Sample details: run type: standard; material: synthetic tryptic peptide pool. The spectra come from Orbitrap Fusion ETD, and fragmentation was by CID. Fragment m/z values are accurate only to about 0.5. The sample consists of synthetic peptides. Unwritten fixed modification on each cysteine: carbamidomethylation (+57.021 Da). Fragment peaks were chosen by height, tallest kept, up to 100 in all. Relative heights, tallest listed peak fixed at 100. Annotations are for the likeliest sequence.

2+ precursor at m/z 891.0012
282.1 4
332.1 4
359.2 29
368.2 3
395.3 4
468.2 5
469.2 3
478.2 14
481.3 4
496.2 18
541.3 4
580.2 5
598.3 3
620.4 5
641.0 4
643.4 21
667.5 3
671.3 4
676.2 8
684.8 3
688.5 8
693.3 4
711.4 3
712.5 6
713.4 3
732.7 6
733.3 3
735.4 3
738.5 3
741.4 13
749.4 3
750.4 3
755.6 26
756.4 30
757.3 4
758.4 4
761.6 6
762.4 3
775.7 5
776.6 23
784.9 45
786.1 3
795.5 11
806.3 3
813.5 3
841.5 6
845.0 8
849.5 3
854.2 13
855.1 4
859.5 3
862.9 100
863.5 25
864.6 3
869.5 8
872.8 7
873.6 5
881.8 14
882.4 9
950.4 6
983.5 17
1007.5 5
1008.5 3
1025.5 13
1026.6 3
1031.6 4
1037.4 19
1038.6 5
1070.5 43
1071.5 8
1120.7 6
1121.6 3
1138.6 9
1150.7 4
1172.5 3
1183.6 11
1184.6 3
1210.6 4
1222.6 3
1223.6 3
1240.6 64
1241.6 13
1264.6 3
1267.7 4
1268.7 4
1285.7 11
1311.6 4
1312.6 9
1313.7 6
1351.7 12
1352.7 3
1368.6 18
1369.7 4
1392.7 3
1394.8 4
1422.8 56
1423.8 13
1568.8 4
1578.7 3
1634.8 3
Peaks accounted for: {"359.2": "y3", "496.2": "y4", "643.4": "y5", "756.4": "y6", "869.5": "y7", "983.5": "y8", "1070.5": "y9", "1183.6": "y10", "1240.6": "y11", "1368.6": "y12", "684.8": "y12++", "741.4": "y13++", "1568.8": "y14", "784.9": "y14++", "841.5": "y15++", "541.3": "b5", "598.3": "b6", "711.4": "b7", "1025.5": "b10", "1138.6": "b11", "1285.7": "b12", "1422.8": "b13", "1634.8": "b15", "478.2": "y4-H2O", "1222.6": "y11-H2O", "1223.6": "y11-NH3", "1351.7": "y12-NH3", "282.1": "b3-H2O", "395.3": "b4-H2O", "580.2": "b6-H2O", "693.3": "b7-H2O", "1007.5": "b10-H2O", "1120.7": "b11-H2O", "1267.7": "b12-H2O", "1394.8": "a13", "881.8": "precursor-H2O++", "757.3": "y6 isotope", "1026.6": "b10 isotope", "1071.5": "y9 isotope", "1184.6": "y10 isotope", "1241.6": "y11 isotope", "1352.7": "y12-NH3 isotope", "1369.7": "y12 isotope", "1423.8": "b13 isotope"}
First choice: VLSLQGLSNILFHPDK
ID confidence: 99%
Competing matches: none in contention
PTMs: none | Precursor mass error: -0.3 ppm | Cleavages seen: 14 of 15 | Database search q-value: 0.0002